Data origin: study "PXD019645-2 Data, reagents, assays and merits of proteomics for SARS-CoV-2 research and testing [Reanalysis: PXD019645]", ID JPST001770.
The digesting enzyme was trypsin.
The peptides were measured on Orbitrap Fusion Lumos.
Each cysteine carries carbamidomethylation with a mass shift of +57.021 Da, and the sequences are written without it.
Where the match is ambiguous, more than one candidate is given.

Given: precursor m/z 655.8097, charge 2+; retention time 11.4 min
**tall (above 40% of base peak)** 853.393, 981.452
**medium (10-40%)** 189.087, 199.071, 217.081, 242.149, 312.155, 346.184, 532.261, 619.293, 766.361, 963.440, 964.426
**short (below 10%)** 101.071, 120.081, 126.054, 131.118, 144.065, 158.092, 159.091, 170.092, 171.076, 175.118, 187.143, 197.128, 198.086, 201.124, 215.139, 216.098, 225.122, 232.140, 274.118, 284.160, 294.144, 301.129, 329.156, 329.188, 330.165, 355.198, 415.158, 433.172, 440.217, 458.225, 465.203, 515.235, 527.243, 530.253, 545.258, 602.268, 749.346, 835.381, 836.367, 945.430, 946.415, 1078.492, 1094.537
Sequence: DTLQSFSWNGR
Chance of being right: 99%
Modifications: none
Theoretical neutral mass: 1309.6051 Da
Mass error: -0.2 ppm
Matched intensity: 91%
Bonds covered: 9 of 10
Observed mass: 1309.605 Da
Order not fixed by the main ion series: D1-T2
Assigned peaks: y1 = 175.12; y2 = 232.14; y3 = 346.18; y4 = 532.26; y5 = 619.29; y6 = 766.36; y7 = 853.39; y8 = 981.45; y9 = 1094.54; b2 = 217.08; b3 = 330.17; b4 = 458.23; b5 = 545.26; y1-NH3 = 158.09; y3-NH3 = 329.16; y4-NH3 = 515.24; y5-NH3 = 602.27; y7-H2O = 835.38; y7-NH3 = 836.37; y8-H2O = 963.44; y8-NH3 = 964.43; b2-H2O = 199.07; b3-H2O = 312.16; b4-H2O = 440.22; b5-H2O = 527.24; a2 = 189.09; int(TL-CO) = 187.14; int(TL-H2O) = 197.13; int(QS-H2O) = 198.09; int(TL) = 215.14; int(QS) = 216.10; int(LQ) = 242.15; int(SW) = 274.12; int(WN) = 301.13; imm Q = 101.07; imm F = 120.08; imm W = 159.09